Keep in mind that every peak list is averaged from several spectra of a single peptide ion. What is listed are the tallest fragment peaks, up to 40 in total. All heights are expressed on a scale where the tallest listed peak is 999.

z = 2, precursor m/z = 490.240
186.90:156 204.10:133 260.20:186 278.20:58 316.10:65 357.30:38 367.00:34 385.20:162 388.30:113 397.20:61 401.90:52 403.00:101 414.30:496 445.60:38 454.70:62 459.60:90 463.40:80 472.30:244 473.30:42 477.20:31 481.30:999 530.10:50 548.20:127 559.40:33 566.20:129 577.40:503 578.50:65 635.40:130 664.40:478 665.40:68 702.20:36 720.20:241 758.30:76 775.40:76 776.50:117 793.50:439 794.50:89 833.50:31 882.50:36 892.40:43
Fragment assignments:
| m/z | ion |
|---|---|
| 204.10 | y2 +GK |
| 414.30 | y4 +PI |
| 577.40 | y5 +Y |
| 664.40 | y6 +S |
| 793.50 | y7 +E |
| 454.70 | y8²⁺ +D |
| 316.10 | b3 +ADE |
| 566.20 | b5 +SY |
| 776.50 | b7 +PI |
| 833.50 | b8 +G |
| 559.40 | y5-H2O |
| 775.40 | y7-H2O |
| 388.30 | y7-H2O²⁺ |
| 385.20 | b4-H2O |
| 548.20 | b5-H2O |
| 758.30 | b7-H2O |
| 481.30 | parent-H2O²⁺ |
| 578.50 | y5+i |
| 665.40 | y6+i |
| 794.50 | y7+i |
Sequence: ADESYPIGK
Assignment confidence: 99%
Not ruled out: n/a
Modified residues: none | Molecular formula: C43H66N10O16 | Theoretical neutral mass: 978.4658 Da | Explained intensity: 71% | Protein's organism: Schizosaccharomyces pombe | Order taken from the database: P6-I7

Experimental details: Material from Schizosaccharomyces pombe was analysed. How were the ions fragmented? By CID. The fragment scans are low resolution (about ±0.5 m/z).